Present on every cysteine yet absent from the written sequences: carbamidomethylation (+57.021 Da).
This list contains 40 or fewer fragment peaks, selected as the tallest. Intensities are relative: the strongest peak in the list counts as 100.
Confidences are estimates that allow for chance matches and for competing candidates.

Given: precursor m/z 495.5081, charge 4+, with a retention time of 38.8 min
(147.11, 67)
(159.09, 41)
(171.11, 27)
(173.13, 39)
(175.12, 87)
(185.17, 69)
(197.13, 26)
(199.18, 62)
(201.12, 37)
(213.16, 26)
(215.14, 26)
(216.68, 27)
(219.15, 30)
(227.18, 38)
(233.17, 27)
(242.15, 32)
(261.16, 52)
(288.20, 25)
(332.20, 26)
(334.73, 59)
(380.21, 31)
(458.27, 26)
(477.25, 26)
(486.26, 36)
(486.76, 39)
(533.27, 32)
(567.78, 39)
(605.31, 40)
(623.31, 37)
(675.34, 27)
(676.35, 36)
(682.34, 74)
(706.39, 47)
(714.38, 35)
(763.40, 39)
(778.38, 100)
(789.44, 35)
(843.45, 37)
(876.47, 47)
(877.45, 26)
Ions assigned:
175.12 y1
242.15 b3
477.25 y8-H2O++
567.78 y9++
623.31 y10-NH3++
682.34 y11++
706.39 y6
843.45 y7
Likeliest peptide: GAIQFVTQYQHSSTQKR - 0.90
Molecular formula: C86H135N27O27
Calculated monoisotopic mass: 1978.0021 Da
Bonds covered: 6 of 16
Source protein: Protein transport protein Sec23B (Sec23b, Q9D662)
Location: 479-495
Species: Mus musculus
Observed mass: 1978.003 Da
Order not shown by the fragments: G1-I3, Q4-V6, T7-Q8, Y9-Q10, S12-K16

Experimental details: The analysed material came from Mus musculus. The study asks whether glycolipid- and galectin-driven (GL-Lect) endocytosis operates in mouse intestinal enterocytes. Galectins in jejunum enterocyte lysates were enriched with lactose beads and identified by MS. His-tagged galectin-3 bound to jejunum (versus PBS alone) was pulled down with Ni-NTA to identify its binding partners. Experimental condition: strain: C57BL/6; material: jejunum enterocytes. Peptides were produced with trypsin as the protease. Spectra were acquired by HCD fragmentation.